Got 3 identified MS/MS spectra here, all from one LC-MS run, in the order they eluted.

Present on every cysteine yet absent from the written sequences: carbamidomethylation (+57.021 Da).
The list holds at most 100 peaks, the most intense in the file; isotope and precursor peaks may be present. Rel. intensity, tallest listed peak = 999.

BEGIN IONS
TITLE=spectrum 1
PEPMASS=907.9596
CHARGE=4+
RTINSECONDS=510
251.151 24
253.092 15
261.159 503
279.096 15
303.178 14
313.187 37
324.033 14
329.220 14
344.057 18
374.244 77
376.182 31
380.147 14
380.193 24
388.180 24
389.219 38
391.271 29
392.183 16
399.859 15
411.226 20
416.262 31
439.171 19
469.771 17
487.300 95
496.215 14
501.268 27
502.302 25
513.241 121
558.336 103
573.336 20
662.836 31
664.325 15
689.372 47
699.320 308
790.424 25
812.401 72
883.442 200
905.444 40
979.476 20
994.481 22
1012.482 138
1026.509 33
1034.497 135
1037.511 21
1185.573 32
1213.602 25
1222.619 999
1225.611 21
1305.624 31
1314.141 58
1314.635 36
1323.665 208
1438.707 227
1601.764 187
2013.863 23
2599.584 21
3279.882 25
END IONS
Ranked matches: {"LFLQASTQIAMTSHNLSALYDTPLEAIWHDNK": "highly likely"}
Mass error: +1.7 ppm
Explained peaks: 253.092 internal-HD, 261.159 b2, 279.096 internal-YD, 313.187 internal-LQA, 374.244 b3, 376.182 y3, 380.147 internal-YDT, 388.180 internal-QAST, 389.219 internal-FLQ, 392.183 internal-LYD, 411.226 internal-PLEA, 439.171 internal-WHD, 496.215 y4-NH3, 502.302 b4, 513.241 y4, 573.336 b5, 699.320 y5, 812.401 y6, 883.442 y7, 994.481 y8-H2O, 1012.482 y8, 1222.619 y10, 1305.624 y23-NH3²⁺, 1314.141 y23²⁺, 1314.635 y23²⁺ isotope, 1323.665 y11, 1438.707 y12, 1601.764 y13

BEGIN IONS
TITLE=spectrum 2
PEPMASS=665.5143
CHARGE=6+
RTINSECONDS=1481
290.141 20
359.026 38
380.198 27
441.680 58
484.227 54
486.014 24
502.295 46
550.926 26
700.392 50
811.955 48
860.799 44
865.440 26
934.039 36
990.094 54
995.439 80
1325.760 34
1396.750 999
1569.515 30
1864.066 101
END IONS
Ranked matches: {"MEQNHQNLQSQFFIEHILQILPHRYPMLLVDR": "highly likely"}
Mass error: +0.5 ppm
Explained peaks: 290.141 y2, 441.680 b7²⁺, 502.295 y4, 811.955 y13²⁺, 995.439 b8, 1325.760 y21²⁺, 1396.750 y11, 1864.066 y15

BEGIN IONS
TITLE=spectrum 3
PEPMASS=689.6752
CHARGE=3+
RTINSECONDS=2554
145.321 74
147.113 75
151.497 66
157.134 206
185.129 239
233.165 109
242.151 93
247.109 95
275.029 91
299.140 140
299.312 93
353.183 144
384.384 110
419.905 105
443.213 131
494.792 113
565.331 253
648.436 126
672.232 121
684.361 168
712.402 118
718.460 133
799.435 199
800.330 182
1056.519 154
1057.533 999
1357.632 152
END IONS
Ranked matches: {"IAEELQYYGSNSFASFIK": "highly likely"}
Mass error: +2.0 ppm
Explained peaks: 147.113 y1, 157.134 a2, 185.129 b2, 242.151 internal-LQ, 443.213 b4, 565.331 y5, 684.361 b6, 712.402 y6, 799.435 y7, 1057.533 y10

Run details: Sample conditions: organism: Helicobacter pylori. Digested with trypsin.